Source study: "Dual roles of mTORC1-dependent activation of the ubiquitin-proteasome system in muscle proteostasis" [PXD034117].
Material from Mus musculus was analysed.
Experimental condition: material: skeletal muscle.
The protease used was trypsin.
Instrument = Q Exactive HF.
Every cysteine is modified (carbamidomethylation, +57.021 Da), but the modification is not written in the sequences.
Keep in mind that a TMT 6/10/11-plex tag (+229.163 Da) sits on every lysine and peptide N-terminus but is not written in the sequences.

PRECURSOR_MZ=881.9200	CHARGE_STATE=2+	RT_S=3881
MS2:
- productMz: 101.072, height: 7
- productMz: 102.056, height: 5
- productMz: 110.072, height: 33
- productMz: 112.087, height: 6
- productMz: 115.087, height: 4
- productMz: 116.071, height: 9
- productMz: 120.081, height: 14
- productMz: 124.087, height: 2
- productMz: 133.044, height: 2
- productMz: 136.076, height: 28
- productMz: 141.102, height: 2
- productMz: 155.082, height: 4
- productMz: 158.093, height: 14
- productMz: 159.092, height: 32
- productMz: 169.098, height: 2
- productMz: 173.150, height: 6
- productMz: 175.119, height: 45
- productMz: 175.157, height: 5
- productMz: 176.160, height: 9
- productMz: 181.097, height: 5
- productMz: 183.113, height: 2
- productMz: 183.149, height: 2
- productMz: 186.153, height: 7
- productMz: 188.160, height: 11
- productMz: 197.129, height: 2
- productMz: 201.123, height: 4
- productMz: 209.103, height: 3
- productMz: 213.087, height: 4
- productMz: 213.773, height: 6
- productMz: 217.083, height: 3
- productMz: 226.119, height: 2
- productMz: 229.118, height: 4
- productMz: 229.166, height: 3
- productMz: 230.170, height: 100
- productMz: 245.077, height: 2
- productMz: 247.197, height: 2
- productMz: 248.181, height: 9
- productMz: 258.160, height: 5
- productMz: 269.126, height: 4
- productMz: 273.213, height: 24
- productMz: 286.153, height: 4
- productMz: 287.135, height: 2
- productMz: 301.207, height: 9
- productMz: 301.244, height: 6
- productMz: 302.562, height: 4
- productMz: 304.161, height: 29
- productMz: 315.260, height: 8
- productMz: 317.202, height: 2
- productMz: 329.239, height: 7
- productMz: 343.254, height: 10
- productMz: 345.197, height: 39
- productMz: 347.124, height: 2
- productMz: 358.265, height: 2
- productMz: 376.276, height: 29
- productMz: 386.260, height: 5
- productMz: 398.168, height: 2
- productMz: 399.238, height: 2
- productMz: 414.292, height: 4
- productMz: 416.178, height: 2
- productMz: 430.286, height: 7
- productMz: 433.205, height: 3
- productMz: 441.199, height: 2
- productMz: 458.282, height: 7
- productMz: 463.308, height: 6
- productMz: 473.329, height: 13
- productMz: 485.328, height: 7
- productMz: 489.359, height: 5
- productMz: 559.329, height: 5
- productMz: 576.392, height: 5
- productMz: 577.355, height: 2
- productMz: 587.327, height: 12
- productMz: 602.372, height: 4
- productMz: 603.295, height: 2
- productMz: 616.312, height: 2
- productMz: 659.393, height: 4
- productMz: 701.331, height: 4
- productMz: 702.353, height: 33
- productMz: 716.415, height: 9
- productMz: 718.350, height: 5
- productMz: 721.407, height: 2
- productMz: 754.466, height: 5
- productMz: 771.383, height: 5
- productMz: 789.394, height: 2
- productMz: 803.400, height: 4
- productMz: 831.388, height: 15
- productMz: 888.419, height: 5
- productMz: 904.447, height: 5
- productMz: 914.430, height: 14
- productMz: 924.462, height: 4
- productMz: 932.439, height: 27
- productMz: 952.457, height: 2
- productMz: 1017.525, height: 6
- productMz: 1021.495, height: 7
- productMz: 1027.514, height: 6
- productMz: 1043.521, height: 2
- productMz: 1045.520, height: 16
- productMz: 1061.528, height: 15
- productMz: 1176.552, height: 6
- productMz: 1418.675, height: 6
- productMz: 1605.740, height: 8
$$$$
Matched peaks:
ion	m/z
imm E	102.056
imm R-NH3	112.087
y1-NH3	158.093
y1	175.119
cleaved tag	230.170
a1	317.202
b1	345.197
y3	430.286
b2	458.282
y4	559.329
b3	587.327
b4	702.353
y6	803.400
b5	831.388
y7-H2O	914.430
y7	932.439
Candidate: DLEDEEDEEVRR
Certainty: confident
Theoretical neutral mass: 1761.8220 Da | Precursor mass error: +2.0 ppm | Intensity explained: 37% | Cleavages seen: 9 of 11 | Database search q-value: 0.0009 | From protein: Coiled-coil domain-containing protein 181 (Ccdc181, Q80ZU5) | Location: 114-125 | Precursor neutral mass: 1761.825 Da | Order not shown by the fragments: D7-E8, V10-R11